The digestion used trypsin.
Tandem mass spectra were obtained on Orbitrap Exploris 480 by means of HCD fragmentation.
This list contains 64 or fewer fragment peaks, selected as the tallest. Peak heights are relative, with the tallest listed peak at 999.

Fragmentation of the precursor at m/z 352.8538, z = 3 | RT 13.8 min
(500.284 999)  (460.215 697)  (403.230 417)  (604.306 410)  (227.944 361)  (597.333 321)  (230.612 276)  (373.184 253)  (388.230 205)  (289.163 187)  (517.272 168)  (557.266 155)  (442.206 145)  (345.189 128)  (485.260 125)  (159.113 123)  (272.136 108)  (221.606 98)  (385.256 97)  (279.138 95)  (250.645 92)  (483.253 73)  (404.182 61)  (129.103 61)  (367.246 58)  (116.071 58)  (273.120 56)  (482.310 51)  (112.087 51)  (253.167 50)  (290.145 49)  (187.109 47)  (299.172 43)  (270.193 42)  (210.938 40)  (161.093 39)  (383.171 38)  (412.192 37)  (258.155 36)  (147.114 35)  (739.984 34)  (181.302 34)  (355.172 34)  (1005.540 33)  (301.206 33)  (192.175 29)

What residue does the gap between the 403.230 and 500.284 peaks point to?
A gap of 97.054 fits proline (P), residue mass 97.053.

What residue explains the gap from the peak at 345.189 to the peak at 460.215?
A residue mass of 115.027, that of aspartate (D), matches the observed gap of 115.026.

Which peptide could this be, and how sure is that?
- STRDPPLRD, 99%

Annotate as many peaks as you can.
112.09 immonium R-NH3 | 161.09 a2 | 221.61 b4-H2O++ | 230.61 b4++ | 250.65 y4++ | 258.16 internal TR | 270.19 internal LR | 272.14 y2-H2O | 273.12 y2-NH3 | 279.14 b5++ | 290.15 y2 | 299.17 y5++ | 345.19 b3 | 355.17 internal TRD-H2O | 367.25 internal PLR | 373.18 internal TRD | 403.23 y3 | 442.21 b4-H2O | 460.22 b4 | 483.25 y4-NH3 | 485.26 y8++ | 500.28 y4 | 557.27 b5 | 597.33 y5

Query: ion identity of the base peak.
m/z 500.284 is labelled y4, which refers to the last 4 residues (PLRD), charge 1+.

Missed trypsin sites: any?
Uncut after R3 and R8; total 2.